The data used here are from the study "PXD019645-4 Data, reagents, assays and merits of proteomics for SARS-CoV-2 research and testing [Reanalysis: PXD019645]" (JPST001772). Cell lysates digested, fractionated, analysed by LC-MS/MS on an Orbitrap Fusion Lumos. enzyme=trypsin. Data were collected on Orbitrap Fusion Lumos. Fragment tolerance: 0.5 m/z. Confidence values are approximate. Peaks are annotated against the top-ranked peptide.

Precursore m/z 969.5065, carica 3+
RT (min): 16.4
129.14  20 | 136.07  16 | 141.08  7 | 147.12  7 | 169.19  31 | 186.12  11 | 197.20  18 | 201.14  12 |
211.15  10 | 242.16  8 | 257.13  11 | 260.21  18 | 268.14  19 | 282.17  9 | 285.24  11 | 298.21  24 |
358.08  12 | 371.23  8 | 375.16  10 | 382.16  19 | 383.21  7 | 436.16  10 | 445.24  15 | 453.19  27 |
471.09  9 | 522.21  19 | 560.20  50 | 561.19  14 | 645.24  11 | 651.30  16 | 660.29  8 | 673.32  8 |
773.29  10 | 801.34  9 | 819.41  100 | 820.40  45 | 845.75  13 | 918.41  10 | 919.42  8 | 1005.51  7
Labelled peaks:
* 147.12 = y1+
* 260.21 = y2+
* 375.16 = y3+
* 522.21 = y4+
* 651.30 = y5+
* 819.41 = y7+
* 918.41 = y8+
* 1005.51 = y9+
* 560.20 = y10++
* 371.23 = b3+
* 186.12 = b3++
* 773.29 = b7+
* 845.75 = b16++
* 129.14 = y1-H2O+
* 358.08 = y3-NH3+
* 136.07 = imm Y
* 820.40 = y7+ isotope
Putative peptide: LKEMAEAYLGMPVANAVISVPAEFDLK [99%]
Formula: C132H212N30O39S2
Monoisotopic mass: 2905.4969 Da
Cleavages seen: 12 of 26
Neutral mass: 2905.498 Da